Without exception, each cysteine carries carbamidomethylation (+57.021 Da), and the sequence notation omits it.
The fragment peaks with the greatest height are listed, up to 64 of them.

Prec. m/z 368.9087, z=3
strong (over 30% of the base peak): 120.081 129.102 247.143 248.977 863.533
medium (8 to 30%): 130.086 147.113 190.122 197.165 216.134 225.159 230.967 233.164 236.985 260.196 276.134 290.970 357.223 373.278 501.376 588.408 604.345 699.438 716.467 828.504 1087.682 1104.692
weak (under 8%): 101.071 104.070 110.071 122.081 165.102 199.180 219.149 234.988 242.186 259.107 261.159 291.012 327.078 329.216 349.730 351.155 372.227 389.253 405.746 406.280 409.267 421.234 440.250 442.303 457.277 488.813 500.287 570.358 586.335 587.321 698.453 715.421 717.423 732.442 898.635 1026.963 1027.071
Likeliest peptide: KLFQSKLLK
Confidence in the match: more likely than not, 70%
Other possibilities: KLFQSKLIK (less likely, 25%)
I/L variants: identical fragment masses.
Peak annotations for the first candidate: 101.071 [imm Q], 120.081 [imm F], 129.102 [y1-H2O], 130.086 [y1-NH3], 147.113 [y1], 225.159 [b2-NH3], 242.186 [b2], 260.196 [y2], 329.216 [int(SKL)], 349.730 [y6-H2O 2+], 372.227 [b3-NH3], 373.278 [y3], 389.253 [b3], 442.303 [int(SKLL)], 457.277 [int(QSKL)], 488.813 [y8 2+], 500.287 [b4-NH3], 501.376 [y4], 586.335 [b5-H2O], 587.321 [b5-NH3], 588.408 [y5], 604.345 [b5], 698.453 [y6-H2O], 699.438 [y6-NH3], 715.421 [b6-NH3], 716.467 [y6], 732.442 [b6], 828.504 [b7-NH3], 863.533 [y7]

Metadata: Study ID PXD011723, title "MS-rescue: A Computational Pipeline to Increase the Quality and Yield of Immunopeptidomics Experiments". The biological source of the sample is Homo sapiens. No protease was added before measurement. Which instrument? Orbitrap Fusion Lumos.